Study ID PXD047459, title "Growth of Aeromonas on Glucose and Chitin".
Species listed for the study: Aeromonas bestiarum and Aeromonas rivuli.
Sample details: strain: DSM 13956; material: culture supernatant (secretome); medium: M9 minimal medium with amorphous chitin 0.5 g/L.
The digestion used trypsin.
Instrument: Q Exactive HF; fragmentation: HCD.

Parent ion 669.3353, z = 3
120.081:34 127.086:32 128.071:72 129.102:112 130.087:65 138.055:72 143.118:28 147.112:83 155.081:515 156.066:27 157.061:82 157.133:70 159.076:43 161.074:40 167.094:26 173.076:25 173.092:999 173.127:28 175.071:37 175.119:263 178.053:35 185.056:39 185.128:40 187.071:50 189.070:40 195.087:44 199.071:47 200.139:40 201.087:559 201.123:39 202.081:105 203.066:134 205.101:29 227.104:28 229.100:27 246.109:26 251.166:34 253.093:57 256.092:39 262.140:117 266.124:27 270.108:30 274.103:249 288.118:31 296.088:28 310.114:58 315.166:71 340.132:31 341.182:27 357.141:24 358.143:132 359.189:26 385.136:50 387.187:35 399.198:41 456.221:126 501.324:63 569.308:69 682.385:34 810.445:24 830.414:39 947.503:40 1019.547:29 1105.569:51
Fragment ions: 147.112 = y1 +K | 262.140 = y2 +D | 399.198 = y3 +H | 456.221 = y4 +G | 569.308 = y5 +L | 682.385 = y6 +L | 810.445 = y7 +Q | 947.503 = y8 +H | 1105.569 = y10 +SA | 201.087 = b2 +AE | 288.118 = b3 +S | 129.102 = y1-H2O | 130.087 = y1-NH3 | 270.108 = b3-H2O | 385.136 = b4-H2O | 173.092 = a2 | 157.133 = internal AL-CO | 159.076 = internal SA | 167.094 = internal GH-CO | 173.127 = internal LS-CO | 175.071 = internal SD-CO | 185.056 = internal SD-H2O | 185.128 = internal AL | 187.071 = internal DA | 195.087 = internal GH | 201.123 = internal LS | 202.081 = internal SN | 203.066 = internal SD | 253.093 = internal HD | 256.092 = internal SDA-H2O | 266.124 = internal HQ | 274.103 = internal SDA | 310.114 = internal GHD | 315.166 = internal LSN | 387.187 = internal SDAL
Ranking:
- AESDALSNLSAHQLLGHDK (firm, 99%)
Explained intensity: 66%; Bond coverage: 11 of 18; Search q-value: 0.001; Protein: Hemolysin Ahh1 (ahh1, A0ABT7PUF9); Position in protein: 568-586; Order not shown by the fragments: A1-E2, D4-L9, S10-A11